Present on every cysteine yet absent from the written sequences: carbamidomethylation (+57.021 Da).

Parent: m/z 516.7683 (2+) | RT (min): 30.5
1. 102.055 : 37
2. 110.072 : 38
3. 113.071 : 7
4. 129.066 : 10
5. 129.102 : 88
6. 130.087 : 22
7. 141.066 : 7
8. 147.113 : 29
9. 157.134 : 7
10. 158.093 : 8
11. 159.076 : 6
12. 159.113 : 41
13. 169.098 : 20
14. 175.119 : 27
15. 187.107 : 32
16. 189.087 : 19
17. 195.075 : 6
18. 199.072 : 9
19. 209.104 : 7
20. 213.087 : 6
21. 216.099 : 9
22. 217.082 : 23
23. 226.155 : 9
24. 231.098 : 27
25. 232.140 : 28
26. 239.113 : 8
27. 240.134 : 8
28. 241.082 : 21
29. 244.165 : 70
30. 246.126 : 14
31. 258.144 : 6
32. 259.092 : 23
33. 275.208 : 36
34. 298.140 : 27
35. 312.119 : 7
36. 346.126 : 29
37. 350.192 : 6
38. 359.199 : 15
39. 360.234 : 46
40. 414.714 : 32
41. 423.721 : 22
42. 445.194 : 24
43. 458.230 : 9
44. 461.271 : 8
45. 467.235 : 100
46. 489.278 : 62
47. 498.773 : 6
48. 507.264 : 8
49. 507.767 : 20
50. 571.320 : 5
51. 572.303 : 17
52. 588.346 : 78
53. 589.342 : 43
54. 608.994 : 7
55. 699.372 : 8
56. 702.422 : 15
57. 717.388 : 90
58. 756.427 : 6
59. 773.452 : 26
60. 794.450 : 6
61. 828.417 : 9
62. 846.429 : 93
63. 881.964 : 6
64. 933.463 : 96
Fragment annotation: 175.12 = y1, 232.14 = y2, 360.23 = y3, 489.28 = y4, 588.35 = y5, 717.39 = y6, 359.20 = y6++, 846.43 = y7, 423.72 = y7++, 933.46 = y8, 467.24 = y8++, 187.11 = b2, 445.19 = b4, 158.09 = y1-NH3, 571.32 = y5-NH3, 699.37 = y6-H2O, 350.19 = y6-H2O++, 828.42 = y7-H2O, 414.71 = y7-H2O++, 458.23 = y8-H2O++, 169.10 = b2-H2O, 298.14 = b3-H2O, 159.11 = a2, 507.77 = prec-H2O++, 189.09 = internal SE-CO, 199.07 = internal SE-H2O, 217.08 = internal SE, 231.10 = internal EE-CO, 240.13 = internal EK-H2O, 241.08 = internal EE-H2O, 258.14 = internal EK, 259.09 = internal EE, 346.13 = internal SEE, 102.06 = immonium E
Leading candidate: VSEEVEKGR, probability 99%
Calculated mass: 1031.5247 Da
Mass error: -2.6 ppm
Matched intensity: 67%
Backbone bonds with an ion: 8 of 8
Protein: Protein AATF (AATF, Q9NY61)
Taxon: Homo sapiens
Order not shown by the fragments: none

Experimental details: Source species: Homo sapiens. The enzyme used for digestion was trypsin. The technique used to fragment the peptides was HCD.